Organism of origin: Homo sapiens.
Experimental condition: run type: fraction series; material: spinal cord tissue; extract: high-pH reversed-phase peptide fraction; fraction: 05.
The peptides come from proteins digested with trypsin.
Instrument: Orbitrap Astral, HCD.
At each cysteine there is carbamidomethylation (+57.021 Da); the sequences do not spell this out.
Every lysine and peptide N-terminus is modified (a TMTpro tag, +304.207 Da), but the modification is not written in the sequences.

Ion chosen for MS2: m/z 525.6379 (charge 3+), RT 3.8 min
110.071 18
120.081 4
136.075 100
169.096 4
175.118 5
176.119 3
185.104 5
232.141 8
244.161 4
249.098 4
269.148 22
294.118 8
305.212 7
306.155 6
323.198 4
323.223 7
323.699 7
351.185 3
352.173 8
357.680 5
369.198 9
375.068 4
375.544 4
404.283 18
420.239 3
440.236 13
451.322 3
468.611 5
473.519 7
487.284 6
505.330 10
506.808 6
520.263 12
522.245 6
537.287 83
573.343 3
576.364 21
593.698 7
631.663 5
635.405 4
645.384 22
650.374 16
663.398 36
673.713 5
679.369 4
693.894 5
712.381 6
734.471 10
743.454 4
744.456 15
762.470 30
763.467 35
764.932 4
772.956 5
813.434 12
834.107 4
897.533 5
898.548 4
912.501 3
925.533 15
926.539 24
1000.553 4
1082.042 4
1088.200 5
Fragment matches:
m/z 175.12: y1 +R
m/z 232.14: y2 +G
m/z 369.20: y3 +H
m/z 185.10: y3++
m/z 440.24: y4 +A
m/z 537.29: y5 +P
m/z 269.15: y5++
m/z 650.37: y6 +I
m/z 813.43: y7 +Y
m/z 912.50: y8 +V
m/z 404.28: b1 +V
m/z 505.33: b2 +T
m/z 576.36: b3 +A
m/z 663.40: b4 +S
m/z 762.47: b5 +V
m/z 925.53: b6 +Y
m/z 352.17: y3-NH3
m/z 520.26: y5-NH3
m/z 645.38: b4-H2O
m/z 744.46: b5-H2O
m/z 635.41: a4
m/z 734.47: a5
m/z 897.53: a6
m/z 169.10: internal PA
m/z 306.16: internal PAH
m/z 110.07: Imm-H
m/z 136.08: Imm-Y
m/z 305.21: tag ion
Peptide call: VTASVYIPAHGR
Probability: 99%
PTMs: only the fixed ones
Monoisotopic mass: 1573.8901 Da
Error: +1.1 ppm
Explained intensity: 70%
Bond coverage: 11 of 11
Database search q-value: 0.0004
Neutral mass: 1573.892 Da
Order not shown by the fragments: none